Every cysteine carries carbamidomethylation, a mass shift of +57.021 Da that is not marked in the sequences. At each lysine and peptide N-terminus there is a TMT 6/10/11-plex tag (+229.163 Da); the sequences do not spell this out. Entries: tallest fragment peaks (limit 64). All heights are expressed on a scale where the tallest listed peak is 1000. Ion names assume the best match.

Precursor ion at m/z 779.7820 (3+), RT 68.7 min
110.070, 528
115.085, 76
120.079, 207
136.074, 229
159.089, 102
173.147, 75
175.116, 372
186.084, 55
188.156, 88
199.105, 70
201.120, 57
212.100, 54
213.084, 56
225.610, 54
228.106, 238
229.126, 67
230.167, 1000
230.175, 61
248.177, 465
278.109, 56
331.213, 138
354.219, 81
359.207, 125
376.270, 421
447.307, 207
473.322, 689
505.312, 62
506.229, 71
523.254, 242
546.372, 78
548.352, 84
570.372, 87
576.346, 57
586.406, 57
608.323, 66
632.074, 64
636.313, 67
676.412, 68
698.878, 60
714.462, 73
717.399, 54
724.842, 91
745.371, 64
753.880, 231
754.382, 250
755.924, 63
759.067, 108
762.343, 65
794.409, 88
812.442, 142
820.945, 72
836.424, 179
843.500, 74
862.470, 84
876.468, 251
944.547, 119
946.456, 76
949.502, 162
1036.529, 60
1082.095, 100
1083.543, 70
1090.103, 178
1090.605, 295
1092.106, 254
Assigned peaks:
immonium Y 136.074
tag ion 230.167
a(1) 331.213
b(1) 359.207
y(1) 376.270
y(2) 473.322
y(3) 586.406
b(3) 636.313
y(4) 714.462
b(10)^2 812.442
b(5) 836.424
y(5) 843.500
b(11)^2 876.468
y(6) 944.547
b(6) 949.502
b(7) 1036.529
Leading candidate: EYNSLLSKTEQLPK (prob. 99%)
Modified residues: only the fixed ones
Molecular formula: C97[13C]12H180N21[15N]3O31
Precursor mass error: -13.6 ppm
Explained intensity: 38%
Cleavages seen: 11 of 13
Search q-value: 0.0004
Taxon: Mus musculus
Residues the ladder does not order: Y2-N3, S4-L5

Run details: The material is from Mus musculus. The sample was digested using trypsin. Fragmentation by HCD; spectra measured on Orbitrap Exploris 240.